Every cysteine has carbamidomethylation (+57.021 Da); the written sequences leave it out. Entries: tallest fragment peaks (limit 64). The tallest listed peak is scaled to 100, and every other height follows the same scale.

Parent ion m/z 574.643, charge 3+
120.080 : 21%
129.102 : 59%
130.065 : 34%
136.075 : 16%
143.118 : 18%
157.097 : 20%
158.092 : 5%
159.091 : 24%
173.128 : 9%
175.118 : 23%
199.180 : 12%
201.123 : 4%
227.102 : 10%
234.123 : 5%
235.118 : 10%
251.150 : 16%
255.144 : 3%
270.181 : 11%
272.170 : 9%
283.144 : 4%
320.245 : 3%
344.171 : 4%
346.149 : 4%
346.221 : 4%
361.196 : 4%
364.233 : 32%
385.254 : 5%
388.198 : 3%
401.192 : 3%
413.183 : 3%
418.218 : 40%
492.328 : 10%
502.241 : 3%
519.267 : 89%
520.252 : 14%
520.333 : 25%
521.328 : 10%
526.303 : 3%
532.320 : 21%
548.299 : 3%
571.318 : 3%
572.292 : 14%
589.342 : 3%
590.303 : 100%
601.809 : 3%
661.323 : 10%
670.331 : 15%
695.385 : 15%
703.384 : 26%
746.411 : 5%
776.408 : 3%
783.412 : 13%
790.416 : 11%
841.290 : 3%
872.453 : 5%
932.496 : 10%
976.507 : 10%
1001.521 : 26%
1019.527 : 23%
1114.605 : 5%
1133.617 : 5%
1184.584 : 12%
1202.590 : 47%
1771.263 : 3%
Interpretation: GVLLHPEWSLATGWR, firm
Chemical formula: C81H120N22O20
Calculated mass: 1720.9049 Da
Species: Homo sapiens
Measured neutral mass: 1720.907 Da
Stretches of unproven order: G1-V2, P6-E7
Fragment assignments:
129.102	a2
157.097	b2
158.092	y1-NH3
159.091	imm(W)
173.128	internal-SL-CO
175.118	y1
201.123	internal-SL
227.102	internal-PE
235.118	internal-HP
251.150	internal-LH
270.181	b3
344.171	y2-NH3
361.196	y2
364.233	internal-LLH
401.192	y3-NH3
413.183	internal-PEW
418.218	y3
502.241	y4-NH3
519.267	y4
572.292	y5-H2O
590.303	y5
661.323	y11-H2O^2
670.331	y11^2
703.384	y6
746.411	b7
783.412	y13^2
790.416	y7
932.496	b8
976.507	y8
1001.521	b9-H2O
1019.527	b9
1114.605	b10-H2O
1184.584	y10-H2O
1202.590	y10

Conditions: This sample is of Homo sapiens origin. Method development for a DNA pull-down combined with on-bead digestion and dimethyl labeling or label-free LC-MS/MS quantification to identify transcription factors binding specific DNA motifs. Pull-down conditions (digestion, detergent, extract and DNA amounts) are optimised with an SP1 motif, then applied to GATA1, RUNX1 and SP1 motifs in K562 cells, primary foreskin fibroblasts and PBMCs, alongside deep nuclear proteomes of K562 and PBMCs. Conditions of this sample: strain: K562; treatment: none (nuclear proteome); extract: nuclear extract, FASP digest; method: label-free, SAX fractionation; fraction: SAX pH 4. MS2 fragmentation method: HCD.